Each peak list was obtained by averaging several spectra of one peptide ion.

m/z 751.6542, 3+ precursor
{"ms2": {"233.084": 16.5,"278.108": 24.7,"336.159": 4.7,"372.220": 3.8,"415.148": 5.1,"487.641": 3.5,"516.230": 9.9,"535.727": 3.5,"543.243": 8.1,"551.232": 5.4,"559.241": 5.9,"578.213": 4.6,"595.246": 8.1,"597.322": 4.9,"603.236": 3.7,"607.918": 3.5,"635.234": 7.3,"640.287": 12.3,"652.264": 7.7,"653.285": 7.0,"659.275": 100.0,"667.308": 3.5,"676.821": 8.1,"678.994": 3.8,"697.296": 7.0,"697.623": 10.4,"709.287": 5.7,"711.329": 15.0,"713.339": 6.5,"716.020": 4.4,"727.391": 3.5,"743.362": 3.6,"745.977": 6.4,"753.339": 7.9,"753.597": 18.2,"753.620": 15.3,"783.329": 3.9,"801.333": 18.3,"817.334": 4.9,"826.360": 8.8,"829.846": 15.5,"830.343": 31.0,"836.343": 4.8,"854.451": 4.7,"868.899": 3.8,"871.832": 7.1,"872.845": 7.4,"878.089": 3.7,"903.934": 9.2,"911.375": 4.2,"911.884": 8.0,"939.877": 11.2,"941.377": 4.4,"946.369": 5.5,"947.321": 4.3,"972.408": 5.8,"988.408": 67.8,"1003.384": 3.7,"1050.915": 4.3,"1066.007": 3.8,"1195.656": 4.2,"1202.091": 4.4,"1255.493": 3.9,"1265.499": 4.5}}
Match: YNPGYGPSN(+0.98)GSQGFDAPHGDSK
Est. probability: 80%
Runners-up: YNPGYGPSNGSQ(+0.98)GFDAPHGDSK, probability 10%
These differ only in where the modification sits.
Explained peaks (best match):
278.108 b2
415.148 b4-NH3
543.243 y5
559.241 internal PGYGPS
578.213 b5-NH3
595.246 b5
635.234 b6-NH3
640.287 y6
652.264 b6
659.275 y20+++
697.296 y21+++
697.623 y21+++ M+1
709.287 y14++
711.329 y7
745.977 parent-NH3+++
801.333 y16++
826.360 y8
829.846 y17++
836.343 b8
911.375 y18++
911.884 y18++ M+1
939.877 y19++
988.408 y20++

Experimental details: The sample material stems from Zea mays. Fragmented using CID.